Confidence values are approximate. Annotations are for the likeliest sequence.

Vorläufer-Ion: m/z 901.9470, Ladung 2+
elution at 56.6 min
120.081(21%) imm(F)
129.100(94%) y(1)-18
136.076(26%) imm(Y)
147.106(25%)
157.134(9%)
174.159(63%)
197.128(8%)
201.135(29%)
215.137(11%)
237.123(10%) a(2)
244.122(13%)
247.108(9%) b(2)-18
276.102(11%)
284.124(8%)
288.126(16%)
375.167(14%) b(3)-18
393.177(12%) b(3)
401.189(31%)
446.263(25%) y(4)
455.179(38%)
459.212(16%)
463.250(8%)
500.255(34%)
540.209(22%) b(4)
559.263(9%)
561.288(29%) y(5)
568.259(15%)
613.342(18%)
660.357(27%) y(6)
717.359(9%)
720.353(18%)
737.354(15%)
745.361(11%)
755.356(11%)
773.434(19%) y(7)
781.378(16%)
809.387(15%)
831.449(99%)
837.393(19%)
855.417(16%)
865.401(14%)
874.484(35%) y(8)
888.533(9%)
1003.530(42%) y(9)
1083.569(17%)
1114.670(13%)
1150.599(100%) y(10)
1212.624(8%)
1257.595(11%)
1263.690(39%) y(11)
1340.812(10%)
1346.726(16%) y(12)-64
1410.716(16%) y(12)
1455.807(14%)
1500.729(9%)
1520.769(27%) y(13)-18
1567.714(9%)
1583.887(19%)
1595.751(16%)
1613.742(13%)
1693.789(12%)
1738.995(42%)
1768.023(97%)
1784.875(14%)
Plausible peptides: {"YTQM[+15.9949]IFETIVDGEIK": "almost certain, 99%"}
Mods: oxidation on M4 | Calculated mass: 1801.8808 Da | Cleavages seen: 9 of 14 | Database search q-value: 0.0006 | Order not fixed by the main ion series: Y1-Q3, G12-K15

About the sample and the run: Peptides were generated by digestion with trypsin.